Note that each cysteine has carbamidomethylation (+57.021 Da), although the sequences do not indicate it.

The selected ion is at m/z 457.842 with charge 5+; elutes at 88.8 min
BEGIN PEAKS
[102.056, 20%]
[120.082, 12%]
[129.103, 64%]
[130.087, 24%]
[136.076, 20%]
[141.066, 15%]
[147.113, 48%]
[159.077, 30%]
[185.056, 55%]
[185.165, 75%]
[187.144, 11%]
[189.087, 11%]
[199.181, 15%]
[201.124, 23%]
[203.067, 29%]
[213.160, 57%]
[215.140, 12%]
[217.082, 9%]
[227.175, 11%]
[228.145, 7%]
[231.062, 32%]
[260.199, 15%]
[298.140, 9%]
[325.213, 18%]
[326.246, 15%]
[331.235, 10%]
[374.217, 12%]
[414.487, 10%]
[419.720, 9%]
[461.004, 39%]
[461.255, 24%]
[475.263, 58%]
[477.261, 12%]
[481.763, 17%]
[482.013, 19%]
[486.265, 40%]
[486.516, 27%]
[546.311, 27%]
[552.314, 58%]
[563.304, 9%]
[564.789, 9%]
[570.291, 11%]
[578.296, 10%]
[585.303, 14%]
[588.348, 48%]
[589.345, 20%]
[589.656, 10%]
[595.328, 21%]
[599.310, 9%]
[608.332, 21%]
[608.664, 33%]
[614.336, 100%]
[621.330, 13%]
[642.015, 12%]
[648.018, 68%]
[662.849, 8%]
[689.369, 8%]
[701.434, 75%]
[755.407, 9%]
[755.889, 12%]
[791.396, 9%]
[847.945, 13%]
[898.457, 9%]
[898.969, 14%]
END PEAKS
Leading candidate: DDITGEPLIRRSDDNEKALK (confidence 90%)
Elemental formula: C95H161N29O36; Calculated mass: 2284.1659 Da; Share of listed intensity explained: 31%; Cleavages seen: 8 of 19; Neutral mass: 2284.174 Da
Ion assignments:
614.34,y16+++
648.02,y17+++
129.10,y1-H2O
552.31,y14+++
147.11,y1
231.06,b2
203.07,a2
130.09,y1-NH3
595.33,y15+++
102.06,immonium E
260.20,y2
331.24,y3

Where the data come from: Source organism: Homo sapiens. Experimental condition: material: colorectal tissue, microdissected cells (FFPE); clinical group: adenoma. Digestion was done with trypsin. Ions fragmented via HCD.